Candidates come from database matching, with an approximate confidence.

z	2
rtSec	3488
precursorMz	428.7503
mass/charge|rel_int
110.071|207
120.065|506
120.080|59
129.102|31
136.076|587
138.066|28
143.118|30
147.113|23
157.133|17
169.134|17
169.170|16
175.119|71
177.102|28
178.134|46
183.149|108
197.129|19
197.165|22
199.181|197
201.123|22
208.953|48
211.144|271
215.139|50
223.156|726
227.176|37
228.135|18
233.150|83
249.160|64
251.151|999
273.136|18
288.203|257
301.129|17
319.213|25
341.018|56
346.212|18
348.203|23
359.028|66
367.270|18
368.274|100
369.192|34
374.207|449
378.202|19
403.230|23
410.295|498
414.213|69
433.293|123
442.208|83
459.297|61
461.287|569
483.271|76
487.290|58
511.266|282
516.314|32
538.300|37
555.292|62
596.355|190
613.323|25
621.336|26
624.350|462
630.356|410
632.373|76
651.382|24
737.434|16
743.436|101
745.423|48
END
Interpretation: HIPIYIT (90%)
Mods: none
Formula: C42H65N9O10
Error: +0.7 ppm
Intensity explained: 62%
Residues whose order the peaks leave open: H1-I2
Assignments: H immonium 110.071 | y1 120.065 | Y immonium 136.076 | int(IP-CO) 183.149 | int(IP) 211.144 | y2-H2O 215.139 | a2 223.156 | y2 233.150 | b2 251.151 | b3 348.203 | int(PIY) 374.207 | y3-H2O 378.202 | a4 433.293 | b4 461.287 | int(IPIY) 487.290 | a5 596.355 | b5 624.350 | b6 737.434

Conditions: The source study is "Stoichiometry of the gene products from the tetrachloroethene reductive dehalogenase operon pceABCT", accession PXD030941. Digestion: trypsin. The data come from Orbitrap Exploris 480.